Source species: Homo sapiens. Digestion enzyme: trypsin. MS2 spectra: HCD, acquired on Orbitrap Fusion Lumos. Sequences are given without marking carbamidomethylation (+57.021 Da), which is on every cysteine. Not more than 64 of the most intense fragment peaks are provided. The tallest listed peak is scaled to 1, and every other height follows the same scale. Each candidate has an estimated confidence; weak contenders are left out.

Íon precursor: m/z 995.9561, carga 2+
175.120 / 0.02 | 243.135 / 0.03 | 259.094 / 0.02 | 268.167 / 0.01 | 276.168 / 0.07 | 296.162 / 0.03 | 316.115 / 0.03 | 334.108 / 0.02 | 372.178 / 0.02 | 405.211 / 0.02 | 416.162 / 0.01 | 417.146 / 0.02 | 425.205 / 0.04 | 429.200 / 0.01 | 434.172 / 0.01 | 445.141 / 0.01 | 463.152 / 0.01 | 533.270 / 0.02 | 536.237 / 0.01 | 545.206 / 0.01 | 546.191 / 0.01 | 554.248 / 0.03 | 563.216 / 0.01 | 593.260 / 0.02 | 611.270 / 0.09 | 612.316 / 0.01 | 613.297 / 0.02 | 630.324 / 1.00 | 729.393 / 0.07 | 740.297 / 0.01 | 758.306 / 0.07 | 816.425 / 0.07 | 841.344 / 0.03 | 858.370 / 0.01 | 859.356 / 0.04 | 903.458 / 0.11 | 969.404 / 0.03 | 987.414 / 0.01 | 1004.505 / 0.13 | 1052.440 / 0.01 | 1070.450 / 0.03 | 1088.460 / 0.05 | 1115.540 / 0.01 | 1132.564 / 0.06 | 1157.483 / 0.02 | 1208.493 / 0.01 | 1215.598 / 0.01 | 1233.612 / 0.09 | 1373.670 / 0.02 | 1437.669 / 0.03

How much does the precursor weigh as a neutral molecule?
M = (m/z − 1.00728) × 2 = 1989.898 Da.

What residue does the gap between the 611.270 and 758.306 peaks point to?
For a gap of 147.036, the match is methionine (M) with oxidation, with residue mass 147.035.

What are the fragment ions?
175.120  y1
276.168  y2
405.211  y3
533.270  y4
630.324  y5
729.393  y6
816.425  y7
903.458  y8
1004.505  y9
1132.564  y10
1233.612  y11
1437.669  y13
296.162  b3
425.205  b4
554.248  b5
611.270  b6
758.306  b7
859.356  b8
987.414  b9
1088.460  b10
612.316  y5-H2O
613.297  y5-NH3
1115.540  y10-NH3
1215.598  y11-H2O
1373.670  y13-CH4SO
536.237  b5-H2O
593.260  b6-H2O
740.297  b7-H2O
841.344  b8-H2O
969.404  b9-H2O
1070.450  b10-H2O
1157.483  b11-H2O
268.167  a3
243.135  int LE
259.094  int EE
316.115  int EEG
334.108  int EGM[Oxidation]
372.178  int LEE
429.200  int LEEG
434.172  int GM[Oxidation]TQ
463.152  int EEGM[Oxidation]

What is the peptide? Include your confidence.
[Gln->pyro-Glu]-QALEEGM[Oxidation]TQTSSVPQETR (near certain)

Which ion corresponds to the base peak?
Ion y5 is the peak at m/z 630.324: the last 5 residues (PQETR), charge 1+.

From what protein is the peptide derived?
Histone-lysine N-methyltransferase SETD5 (SETD5, Q9C0A6), residues 787 to 804.

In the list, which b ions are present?
b3, b4, b5, b6, b7, b8, b9 and b10.